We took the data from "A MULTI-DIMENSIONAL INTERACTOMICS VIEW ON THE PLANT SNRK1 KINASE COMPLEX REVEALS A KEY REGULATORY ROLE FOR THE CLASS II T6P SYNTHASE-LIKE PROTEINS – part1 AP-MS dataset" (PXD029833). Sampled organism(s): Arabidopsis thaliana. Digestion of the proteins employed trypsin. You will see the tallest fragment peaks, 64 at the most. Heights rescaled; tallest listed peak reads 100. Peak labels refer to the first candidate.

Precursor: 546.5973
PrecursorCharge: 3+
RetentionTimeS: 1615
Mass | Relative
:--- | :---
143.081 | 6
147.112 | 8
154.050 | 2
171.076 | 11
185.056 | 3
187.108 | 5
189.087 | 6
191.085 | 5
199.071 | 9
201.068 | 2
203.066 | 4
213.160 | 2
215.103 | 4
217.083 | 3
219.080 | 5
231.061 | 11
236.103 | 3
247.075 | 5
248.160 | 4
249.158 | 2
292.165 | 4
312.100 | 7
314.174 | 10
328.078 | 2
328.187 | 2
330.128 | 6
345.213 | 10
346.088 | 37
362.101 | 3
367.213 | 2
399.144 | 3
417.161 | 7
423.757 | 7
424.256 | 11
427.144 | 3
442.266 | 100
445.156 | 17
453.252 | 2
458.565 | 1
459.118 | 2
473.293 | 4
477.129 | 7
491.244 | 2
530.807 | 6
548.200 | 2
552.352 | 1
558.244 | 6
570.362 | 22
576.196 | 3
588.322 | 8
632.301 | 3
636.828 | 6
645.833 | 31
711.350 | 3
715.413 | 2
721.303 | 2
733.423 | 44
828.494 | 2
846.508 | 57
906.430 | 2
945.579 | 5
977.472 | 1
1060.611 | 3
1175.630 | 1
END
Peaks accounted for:
ion	m/z
y1	147.112
y2	248.160
y3	345.213
y4	442.266
y5	570.362
y6	733.423
y6++	367.213
y7	846.508
y7++	423.757
y8	945.579
y8++	473.293
y9	1060.611
y9++	530.807
y10	1175.630
y10++	588.322
y11++	645.833
y12++	711.350
b2	217.083
y3-NH3	328.187
y4-H2O	424.256
y5-H2O	552.352
y6-H2O	715.413
y7-H2O	828.494
y11-H2O++	636.828
b2-H2O	199.071
a2	189.087
DV-CO internal	187.108
SM-CO internal	191.085
SM-H2O internal	201.068
DD-CO internal	203.066
VL internal	213.160
DV internal	215.103
SM internal	219.080
DD internal	231.061
MD internal	247.075
YK internal	292.165
DDV internal	330.128
DDD internal	346.088
MDD internal	362.101
DDDV internal	445.156
MDDD internal	477.129
Top hit: ESMDDDVLYKPPTK (almost certain, 99%)
Modified residues: none
Molecular formula: C71H112N16O26S
Mass error: +2.8 ppm
Matched intensity: 84%
Cleavages seen: 12 of 13